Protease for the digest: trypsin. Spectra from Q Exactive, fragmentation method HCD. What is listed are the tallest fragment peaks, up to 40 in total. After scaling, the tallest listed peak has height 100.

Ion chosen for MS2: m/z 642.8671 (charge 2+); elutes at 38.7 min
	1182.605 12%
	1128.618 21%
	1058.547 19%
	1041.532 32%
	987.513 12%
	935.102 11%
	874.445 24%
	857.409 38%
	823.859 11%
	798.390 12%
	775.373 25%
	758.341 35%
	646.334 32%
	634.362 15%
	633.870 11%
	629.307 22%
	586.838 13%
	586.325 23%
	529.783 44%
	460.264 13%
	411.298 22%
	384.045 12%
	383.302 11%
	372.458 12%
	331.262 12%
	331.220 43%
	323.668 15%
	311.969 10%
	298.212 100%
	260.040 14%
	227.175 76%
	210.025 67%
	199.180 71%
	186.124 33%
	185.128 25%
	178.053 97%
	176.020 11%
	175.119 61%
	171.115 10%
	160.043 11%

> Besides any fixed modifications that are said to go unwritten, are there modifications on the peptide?
No, there is none to report.

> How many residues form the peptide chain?
The peptide has 11 residues.

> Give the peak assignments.
y1 +R = 175.119 | y2 +R = 331.220 | y3 +E = 460.264 | y5 +GE = 646.334 | y5^2 = 323.668 | y6 +E = 775.373 | y7 +V = 874.445 | y8 +L = 987.513 | y9 +A = 1058.547 | y9^2 = 529.783 | y10^2 +L = 586.325 | b2 +LL = 227.175 | b3 +A = 298.212 | b4 +L = 411.298 | y5-17 = 629.307 | y6-17 = 758.341 | y7-17 = 857.409 | y9-17 = 1041.532 | a2 = 199.180 | a4 = 383.302 | precursor-18^2 = 633.870 | precursor-17^2 = 634.362 | internal-LA = 185.128

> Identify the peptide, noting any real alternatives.
LLALVEGEERR
Reliability: 99%
Not ruled out: none found